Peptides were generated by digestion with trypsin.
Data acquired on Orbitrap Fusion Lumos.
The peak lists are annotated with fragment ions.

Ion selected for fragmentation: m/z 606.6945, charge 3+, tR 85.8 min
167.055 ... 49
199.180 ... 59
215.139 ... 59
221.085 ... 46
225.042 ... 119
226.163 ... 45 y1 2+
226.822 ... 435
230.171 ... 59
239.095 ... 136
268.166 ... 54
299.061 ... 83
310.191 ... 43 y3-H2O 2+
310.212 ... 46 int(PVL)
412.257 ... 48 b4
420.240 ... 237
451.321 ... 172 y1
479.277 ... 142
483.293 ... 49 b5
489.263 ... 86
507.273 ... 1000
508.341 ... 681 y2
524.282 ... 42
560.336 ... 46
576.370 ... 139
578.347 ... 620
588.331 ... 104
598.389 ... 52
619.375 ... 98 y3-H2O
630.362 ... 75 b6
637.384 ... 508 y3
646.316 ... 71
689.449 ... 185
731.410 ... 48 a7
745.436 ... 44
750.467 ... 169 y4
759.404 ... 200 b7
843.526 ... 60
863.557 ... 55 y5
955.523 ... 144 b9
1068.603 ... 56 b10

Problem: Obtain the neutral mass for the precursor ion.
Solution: Mass (neutral) 1817.062 Da, computed as (m/z − 1.00728) × 3.

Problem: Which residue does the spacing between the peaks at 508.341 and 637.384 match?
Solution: Gap of 129.043 observed, consistent with residue mass 129.043 for glutamate (E).

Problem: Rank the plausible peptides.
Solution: LGIQAFEPVLIEGK(tmtpro)
Estimated confidence: 99%

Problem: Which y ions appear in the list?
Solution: y1, y2, y3, y4 and y5.

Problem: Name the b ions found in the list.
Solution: b4, b5, b6, b7, b9 and b10.

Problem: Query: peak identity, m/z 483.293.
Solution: m/z 483.293 is due to b5, that is, the first 5 residues (LGIQA), charge 1+.

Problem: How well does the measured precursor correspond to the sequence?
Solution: The error is -0.4 ppm, given a calculated m/z of 606.6947.